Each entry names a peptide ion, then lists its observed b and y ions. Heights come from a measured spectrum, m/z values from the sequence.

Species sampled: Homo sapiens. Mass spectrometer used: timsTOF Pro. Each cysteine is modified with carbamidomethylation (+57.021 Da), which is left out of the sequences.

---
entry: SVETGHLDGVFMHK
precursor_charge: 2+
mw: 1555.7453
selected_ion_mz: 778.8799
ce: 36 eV
MZ: [415.212, 417.198, 611.278, 718.370, 724.362, 833.397, 839.389, 896.411, 946.482, 1083.540, 1140.562, 1142.548, 1241.609, 1273.588]
height: [100.0, 45.3, 51.6, 65.6, 53.1, 76.6, 75.0, 46.9, 20.3, 65.6, 60.9, 68.8, 15.6, 51.6]
ann: ["y3", "b4", "b6", "y6", "b7", "y7", "b8", "b9", "y8", "y9", "y10", "b11", "y11", "b12"]

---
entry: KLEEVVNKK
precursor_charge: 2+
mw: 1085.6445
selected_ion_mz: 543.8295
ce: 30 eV
MZ: [242.186, 275.208, 389.251, 488.319, 500.271, 587.388, 599.340, 698.408, 716.430, 845.473, 940.546, 958.557]
height: [65.0, 100.0, 68.8, 47.5, 50.0, 56.2, 73.7, 91.3, 56.2, 58.7, 27.5, 53.8]
ann: ["b2", "y2", "y3", "y4", "b4", "y5", "b5", "b6", "y6", "y7", "b8", "y8"]

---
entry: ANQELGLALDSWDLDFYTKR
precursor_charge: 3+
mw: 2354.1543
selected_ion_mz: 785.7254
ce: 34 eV
MZ: [314.146, 665.825, 714.393, 723.338, 726.378, 779.880, 829.420, 900.452, 942.504, 956.994, 1021.515, 1025.526, 1057.531, 1085.544, 1243.611, 1330.643]
height: [100.0, 33.9, 91.5, 39.0, 84.8, 66.1, 20.3, 71.2, 88.1, 88.1, 32.2, 52.5, 33.9, 37.3, 32.2, 15.3]
ann: ["b3", "y10++", "y5", "y11++", "b7", "y12++", "y6", "y15++", "y7", "y16++", "y17++", "b10", "y8", "y18++", "y9", "y10"]

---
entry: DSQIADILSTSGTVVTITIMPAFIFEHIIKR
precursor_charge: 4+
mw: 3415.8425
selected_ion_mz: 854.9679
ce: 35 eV
MZ: [331.125, 444.209, 515.246, 630.273, 685.901, 743.357, 807.963, 856.441, 858.487, 915.029, 965.553, 1015.087, 1044.521, 1055.636, 1143.656, 1237.696, 1273.742, 1281.212, 1289.622, 1370.794]
height: [62.9, 32.1, 53.1, 29.6, 54.3, 82.7, 32.1, 14.8, 100.0, 81.5, 77.8, 30.9, 12.3, 27.1, 79.0, 45.7, 42.0, 44.4, 65.4, 27.1]
ann: ["b3", "b4", "b5", "b6", "y11++", "b7", "y13++", "b8", "y14++", "y15++", "y16++", "y17++", "b10", "y8", "y20++", "y22++", "y10", "y23++", "b13", "y11"]

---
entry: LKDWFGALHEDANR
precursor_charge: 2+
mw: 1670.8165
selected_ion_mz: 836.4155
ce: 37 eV
MZ: [357.213, 360.199, 543.293, 604.269, 690.361, 741.327, 818.420, 854.411, 925.449, 931.504, 982.470, 1068.562, 1129.538, 1312.632, 1315.618, 1430.645]
height: [76.8, 34.2, 24.4, 39.0, 25.6, 100.0, 51.2, 35.4, 12.2, 46.3, 24.4, 20.7, 53.7, 43.9, 31.7, 29.3]
ann: ["b3", "y3", "b4", "y5", "b5", "y6", "b7", "y7", "y8", "b8", "y9", "b9", "y10", "b11", "y11", "y12"]

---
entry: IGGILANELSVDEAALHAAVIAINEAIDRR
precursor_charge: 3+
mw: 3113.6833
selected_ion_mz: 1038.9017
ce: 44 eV
MZ: [331.220, 341.218, 454.302, 525.340, 529.291, 635.367, 768.425, 774.934, 866.995, 881.509, 902.513, 967.034, 968.541, 1024.548, 1074.082, 1117.598, 1174.140, 1238.661, 1295.683, 1311.679, 1331.201, 1387.743]
height: [55.6, 22.2, 10.2, 10.2, 35.2, 27.8, 12.0, 56.5, 49.1, 21.3, 100.0, 54.6, 20.4, 60.2, 66.7, 61.1, 40.7, 57.4, 69.4, 19.4, 41.7, 41.7]
ann: ["y2", "b4", "b5", "b6", "y9++", "y11++", "b8", "y14++", "y16++", "b9", "y17++", "y18++", "b10", "y19++", "y20++", "y21++", "y22++", "y23++", "y24++", "b13", "y25++", "y26++"]

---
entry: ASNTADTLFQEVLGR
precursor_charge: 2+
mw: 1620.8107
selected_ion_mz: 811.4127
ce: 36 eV
MZ: [232.140, 345.224, 374.167, 444.293, 445.204, 560.231, 573.336, 661.279, 701.394, 848.462, 961.547, 1049.490, 1062.594, 1177.621, 1178.532, 1248.658, 1277.601, 1349.706, 1390.685]
height: [40.6, 42.6, 20.8, 29.7, 36.6, 11.9, 19.8, 49.5, 100.0, 29.7, 25.7, 51.5, 8.9, 54.4, 20.8, 19.8, 8.9, 8.9, 30.7]
ann: ["y2", "y3", "b4", "y4", "b5", "b6", "y5", "b7", "y6", "y7", "y8", "b10", "y9", "y10", "b11", "y11", "b12", "y12", "b13"]

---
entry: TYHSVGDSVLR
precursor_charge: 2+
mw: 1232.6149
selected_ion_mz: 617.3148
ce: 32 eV
MZ: [402.177, 474.303, 489.209, 588.278, 589.330, 646.352, 745.420, 760.326, 832.452, 847.358, 969.511, 1059.510]
height: [50.6, 100.0, 80.9, 11.2, 40.5, 98.9, 82.0, 24.7, 96.6, 42.7, 10.1, 41.6]
ann: ["b3", "y4", "b4", "b5", "y5", "y6", "y7", "b7", "y8", "b8", "y9", "b10"]

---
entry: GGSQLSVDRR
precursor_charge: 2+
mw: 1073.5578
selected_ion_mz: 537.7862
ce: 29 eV
MZ: [202.082, 330.141, 331.220, 443.225, 530.257, 545.315, 632.347, 744.352, 900.453]
height: [91.9, 51.4, 75.7, 91.9, 100.0, 66.2, 79.7, 47.3, 60.8]
ann: ["b3", "b4", "y2", "b5", "b6", "y4", "y5", "b8", "b9"]

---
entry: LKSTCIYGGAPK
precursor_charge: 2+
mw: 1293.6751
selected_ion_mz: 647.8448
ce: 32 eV
MZ: [242.186, 244.166, 315.203, 329.218, 429.246, 430.266, 592.309, 703.381, 705.393, 865.424, 966.471, 1051.524, 1053.503, 1181.598]
height: [55.1, 100.0, 44.9, 23.6, 21.4, 37.1, 78.7, 55.1, 10.1, 12.4, 27.0, 31.5, 78.7, 27.0]
ann: ["b2", "y2", "y3", "b3", "y5", "b4", "y6", "b6", "y7", "y8", "y9", "b10", "y10", "y11"]

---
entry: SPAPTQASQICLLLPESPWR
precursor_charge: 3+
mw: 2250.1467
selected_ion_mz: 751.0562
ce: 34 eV
MZ: [756.406, 899.469, 949.993, 998.520, 1034.038]
height: [8.6, 33.3, 50.5, 61.9, 100.0]
ann: ["y12++", "y15++", "y16++", "y17++", "y18++"]

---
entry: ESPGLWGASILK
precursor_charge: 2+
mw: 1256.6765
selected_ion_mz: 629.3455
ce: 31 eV
MZ: [260.197, 371.156, 373.281, 460.313, 484.240, 531.350, 588.372, 670.320, 774.451, 887.535, 944.556, 1041.609]
height: [100.0, 42.7, 25.2, 56.3, 57.3, 30.1, 58.3, 8.7, 42.7, 45.6, 39.8, 12.6]
ann: ["y2", "b4", "y3", "y4", "b5", "y5", "y6", "b6", "y7", "y8", "y9", "y10"]